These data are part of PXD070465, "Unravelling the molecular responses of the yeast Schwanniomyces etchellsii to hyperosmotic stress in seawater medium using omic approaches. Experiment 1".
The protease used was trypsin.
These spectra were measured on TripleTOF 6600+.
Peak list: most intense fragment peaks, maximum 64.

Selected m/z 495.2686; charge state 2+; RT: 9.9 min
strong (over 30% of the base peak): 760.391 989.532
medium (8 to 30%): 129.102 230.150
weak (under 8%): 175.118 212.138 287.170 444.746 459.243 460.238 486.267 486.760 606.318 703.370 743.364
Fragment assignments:
m/z 175.118: y1
m/z 459.243: y3
m/z 606.318: y4
m/z 703.370: y5
m/z 760.391: y6
m/z 444.746: y7^2
m/z 230.150: b2
m/z 287.170: b3
m/z 743.364: y6-NH3
m/z 212.138: b2-H2O
m/z 486.267: parent-H2O^2
m/z 486.760: parent-NH3^2
m/z 989.532: parent
Likeliest peptide: TKGPFHFR (secure, 99%)
Modified residues: none
Mass error: -1.7 ppm
Share of listed intensity explained: 92%
Observed mass: 988.523 Da